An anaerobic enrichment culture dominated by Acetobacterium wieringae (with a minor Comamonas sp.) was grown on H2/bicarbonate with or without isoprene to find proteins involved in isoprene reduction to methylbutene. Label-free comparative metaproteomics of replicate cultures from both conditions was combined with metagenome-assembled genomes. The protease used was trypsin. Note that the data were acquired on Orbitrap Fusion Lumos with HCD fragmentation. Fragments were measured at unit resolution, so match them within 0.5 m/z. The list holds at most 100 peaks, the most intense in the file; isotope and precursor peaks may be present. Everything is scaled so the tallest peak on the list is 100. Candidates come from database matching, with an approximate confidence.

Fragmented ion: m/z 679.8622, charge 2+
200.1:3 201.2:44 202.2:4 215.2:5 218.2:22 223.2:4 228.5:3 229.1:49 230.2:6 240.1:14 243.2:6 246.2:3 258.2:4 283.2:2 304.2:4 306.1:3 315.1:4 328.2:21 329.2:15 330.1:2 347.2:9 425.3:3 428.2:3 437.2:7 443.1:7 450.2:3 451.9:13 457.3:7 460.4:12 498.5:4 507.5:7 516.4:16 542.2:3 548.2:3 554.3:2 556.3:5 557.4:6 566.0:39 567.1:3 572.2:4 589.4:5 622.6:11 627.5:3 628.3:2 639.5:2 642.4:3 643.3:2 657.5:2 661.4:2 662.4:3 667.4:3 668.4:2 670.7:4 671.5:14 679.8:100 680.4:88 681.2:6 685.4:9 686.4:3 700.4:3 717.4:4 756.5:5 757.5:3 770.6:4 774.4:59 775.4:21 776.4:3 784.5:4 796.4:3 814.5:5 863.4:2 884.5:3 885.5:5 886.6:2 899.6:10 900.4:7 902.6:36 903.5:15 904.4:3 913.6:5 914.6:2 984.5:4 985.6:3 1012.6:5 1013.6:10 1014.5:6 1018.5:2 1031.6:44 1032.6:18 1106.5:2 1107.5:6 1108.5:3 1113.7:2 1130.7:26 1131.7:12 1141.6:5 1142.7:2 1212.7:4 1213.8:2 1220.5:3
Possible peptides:
#1 DIVEKGQEIEAK [very strong]
PTMs: none
Matched intensity: 57%
Fragment annotation:
774.4: y7
229.1: b2
1031.6: y9
201.2: a2
566.0: y10++
902.6: y8
1130.7: y10
218.2: y2
328.2: b3
775.4: y7 iso1
1032.6: y9 iso1
516.4: y9++
903.5: y8 iso1
451.9: y8++
1131.7: y10 iso1
460.4: y4
622.6: y11++
1013.6: y9-H2O
899.6: b8
347.2: y3
900.4: b8 iso1
457.3: b4
557.4: a5
756.5: y7-H2O
589.4: y5
885.5: y8-NH3
1012.6: b9
1141.6: b10
1212.7: b11
717.4: y6
770.6: b7
984.5: a9
884.5: y8-H2O
642.4: b6
700.4: y6-NH3
1142.7: b10 iso1
886.6: y8-NH3 iso1
1213.8: b11 iso1